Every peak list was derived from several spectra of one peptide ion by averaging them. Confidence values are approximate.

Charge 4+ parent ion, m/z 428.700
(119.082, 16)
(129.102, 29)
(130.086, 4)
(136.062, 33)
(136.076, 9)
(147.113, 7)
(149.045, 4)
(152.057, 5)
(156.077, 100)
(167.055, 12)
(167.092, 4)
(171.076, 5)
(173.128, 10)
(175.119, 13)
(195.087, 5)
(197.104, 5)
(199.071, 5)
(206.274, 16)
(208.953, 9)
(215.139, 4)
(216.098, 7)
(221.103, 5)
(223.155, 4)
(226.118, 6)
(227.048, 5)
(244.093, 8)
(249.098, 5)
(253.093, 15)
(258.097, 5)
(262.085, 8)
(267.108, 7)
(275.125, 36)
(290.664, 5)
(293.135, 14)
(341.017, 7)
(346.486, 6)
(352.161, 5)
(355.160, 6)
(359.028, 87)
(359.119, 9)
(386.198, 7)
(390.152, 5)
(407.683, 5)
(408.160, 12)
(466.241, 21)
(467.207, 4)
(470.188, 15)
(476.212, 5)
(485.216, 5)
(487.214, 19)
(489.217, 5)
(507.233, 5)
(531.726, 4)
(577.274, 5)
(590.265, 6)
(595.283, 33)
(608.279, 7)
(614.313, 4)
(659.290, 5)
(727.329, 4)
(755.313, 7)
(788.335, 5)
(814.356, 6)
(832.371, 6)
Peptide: KN[+14.0157]EDIEHSHTVDHH
Confidence: 99%
Mods: methylation on N2; Formula: C71H106N24O26; Calculated monoisotopic mass: 1710.7710 Da; Matched intensity: 32%; From protein: Multidrug efflux pump subunit AcrB (acrB, P31224); Protein positions: 1036-1049; Residues whose order the peaks leave open: K1-E3, D4-I5, S8-H9
Assigned peaks: y1 156.077; y2-18 275.125; y2 293.135; y3 408.160; y5 608.279; b3 386.198; y7-18 814.356; y5-18 590.265; y7 832.371; y8-18^2 476.212; int(VDH) 352.161; y7-18^2 407.683; y3-18 390.152; y4-18 489.217; y8^2 485.216; y4 507.233; y6-18 727.329; b5 614.313

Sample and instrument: In terms of species, the sample is from Escherichia coli. Fragmentation type: HCD.